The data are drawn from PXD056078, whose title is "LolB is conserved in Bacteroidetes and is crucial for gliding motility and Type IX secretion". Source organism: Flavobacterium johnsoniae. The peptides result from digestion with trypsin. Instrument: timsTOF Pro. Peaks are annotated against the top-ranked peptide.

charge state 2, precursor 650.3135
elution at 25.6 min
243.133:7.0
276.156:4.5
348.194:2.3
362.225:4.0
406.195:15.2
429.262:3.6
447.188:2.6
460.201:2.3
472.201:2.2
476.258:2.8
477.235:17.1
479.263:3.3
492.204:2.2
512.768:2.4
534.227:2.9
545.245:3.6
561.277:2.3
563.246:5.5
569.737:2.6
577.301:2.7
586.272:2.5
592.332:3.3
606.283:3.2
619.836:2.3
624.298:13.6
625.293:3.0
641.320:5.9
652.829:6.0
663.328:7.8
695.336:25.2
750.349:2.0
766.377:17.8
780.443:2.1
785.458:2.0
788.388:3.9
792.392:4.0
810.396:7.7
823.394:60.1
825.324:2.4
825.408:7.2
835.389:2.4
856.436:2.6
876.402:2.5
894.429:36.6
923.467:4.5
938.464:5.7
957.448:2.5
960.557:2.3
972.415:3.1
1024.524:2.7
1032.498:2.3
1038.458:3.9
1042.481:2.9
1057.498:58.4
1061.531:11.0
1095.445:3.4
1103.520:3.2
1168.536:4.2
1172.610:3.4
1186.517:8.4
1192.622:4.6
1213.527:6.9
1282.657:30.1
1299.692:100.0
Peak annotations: 276.156 is y(2); 624.298 is y(5); 695.336 is y(6); 766.377 is y(7); 894.429 is y(9); 1057.498 is y(10); 1186.517 is y(11); 243.133 is b(2); 406.195 is b(3); 477.235 is b(4); 823.394 is b(8); 460.201 is y(4)-NH3; 606.283 is y(5)-H2O; 1168.536 is y(11)-H2O; 641.320 is parent-H2O++
Assignment: IEYAGAAFNSEK
Assignment confidence: 99%
Close rivals: -
Modified residues: none
Formula: C58H86N14O20
Theoretical neutral mass: 1298.6143 Da
Mass error: -1.4 ppm
Intensity explained: 48%
Bond coverage: 9 of 11
From protein: Hypothetical lipoprotein (Fjoh_0546, A5FMJ3)
Species: Flavobacterium johnsoniae
Stretches of unproven order: N9-S10, E11-K12
Probable second peptide in the scan: KFTLFADDKSK/2 at m/z 650.35, with 663.328 is y(6); 810.396 is y(7); 938.464 is b(8); 1024.524 is y(9)